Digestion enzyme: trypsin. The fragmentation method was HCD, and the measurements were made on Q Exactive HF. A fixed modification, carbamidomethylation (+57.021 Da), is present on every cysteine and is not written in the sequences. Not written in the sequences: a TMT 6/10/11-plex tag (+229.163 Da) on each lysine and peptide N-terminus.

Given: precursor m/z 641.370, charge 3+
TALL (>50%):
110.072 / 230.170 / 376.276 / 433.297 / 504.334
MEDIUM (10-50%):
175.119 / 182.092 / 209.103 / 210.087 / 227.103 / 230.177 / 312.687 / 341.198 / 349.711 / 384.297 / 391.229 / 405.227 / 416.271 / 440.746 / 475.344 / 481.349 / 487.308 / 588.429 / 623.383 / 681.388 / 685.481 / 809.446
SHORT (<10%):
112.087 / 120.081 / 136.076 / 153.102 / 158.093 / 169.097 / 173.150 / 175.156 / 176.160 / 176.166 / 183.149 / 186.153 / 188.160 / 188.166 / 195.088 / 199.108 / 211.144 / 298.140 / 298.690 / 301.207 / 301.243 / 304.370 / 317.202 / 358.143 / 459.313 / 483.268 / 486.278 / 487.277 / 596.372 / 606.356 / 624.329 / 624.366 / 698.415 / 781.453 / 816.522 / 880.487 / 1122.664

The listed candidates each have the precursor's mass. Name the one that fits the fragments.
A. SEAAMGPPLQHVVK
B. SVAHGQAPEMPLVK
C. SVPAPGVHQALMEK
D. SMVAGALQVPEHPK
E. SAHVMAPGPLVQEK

Choose B, SVAHGQAPEMPLVK. The b and y ion matches total 3 for A, 16 for B, 3 for C, 3 for D and 4 for E.

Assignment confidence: 99%
Fragment matches: 110.07 is imm. H; 230.17 is whole tag; 298.14 is internal-APE; 312.69 is b4++; 317.20 is b1; 341.20 is b5++; 358.14 is internal-PEM; 376.28 is y1; 405.23 is b6++; 416.27 is b2; 440.75 is b7++; 459.31 is a3; 475.34 is y2; 487.31 is b3; 588.43 is y3; 596.37 is a4; 606.36 is b4-H2O; 624.37 is b4; 681.39 is b5; 685.48 is y4; 781.45 is a6; 809.45 is b6; 816.52 is y5; 880.49 is b7